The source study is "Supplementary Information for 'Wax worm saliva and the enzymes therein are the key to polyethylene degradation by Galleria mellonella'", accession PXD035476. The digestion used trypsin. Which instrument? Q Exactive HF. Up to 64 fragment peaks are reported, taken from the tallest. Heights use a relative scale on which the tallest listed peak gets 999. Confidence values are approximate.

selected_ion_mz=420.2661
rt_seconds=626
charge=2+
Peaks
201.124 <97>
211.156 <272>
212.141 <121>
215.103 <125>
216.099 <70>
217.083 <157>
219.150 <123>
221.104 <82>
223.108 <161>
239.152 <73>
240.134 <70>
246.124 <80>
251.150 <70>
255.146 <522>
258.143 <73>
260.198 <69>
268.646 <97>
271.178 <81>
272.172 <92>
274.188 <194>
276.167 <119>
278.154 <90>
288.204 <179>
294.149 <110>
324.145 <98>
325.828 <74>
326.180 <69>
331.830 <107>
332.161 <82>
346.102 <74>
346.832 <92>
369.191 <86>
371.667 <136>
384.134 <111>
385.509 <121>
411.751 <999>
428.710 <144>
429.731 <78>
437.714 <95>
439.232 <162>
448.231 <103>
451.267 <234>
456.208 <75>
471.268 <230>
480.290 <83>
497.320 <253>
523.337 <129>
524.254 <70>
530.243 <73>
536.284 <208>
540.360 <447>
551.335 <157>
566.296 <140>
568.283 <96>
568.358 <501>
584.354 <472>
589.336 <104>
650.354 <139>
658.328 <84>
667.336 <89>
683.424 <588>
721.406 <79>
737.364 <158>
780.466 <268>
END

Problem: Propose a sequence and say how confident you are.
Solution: RVLGAAPR - 0.99

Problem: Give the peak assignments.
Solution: y2 +PR (272.172) | y5 +GAA (471.268) | y6 +L (584.354) | y7 +V (683.424) | b5 (497.320) | b6 +A (568.358) | y2-NH3 (255.146) | y3-NH3 (326.180) | b2-NH3 (239.152) | b5-NH3 (480.290) | b6-NH3 (551.335) | b6-NH3++ (276.167) | a6 (540.360) | p-NH3++ (411.751) | internal AAP (240.134)

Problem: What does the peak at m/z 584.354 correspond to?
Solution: The ion observed at m/z 584.354 is y6. It represents the last 6 residues (LGAAPR), charge 1+.

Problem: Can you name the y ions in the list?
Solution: y2, y5, y6 and y7.

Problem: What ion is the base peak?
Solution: m/z 411.751 is labelled p-NH3++, which refers to the whole peptide after loss of ammonia.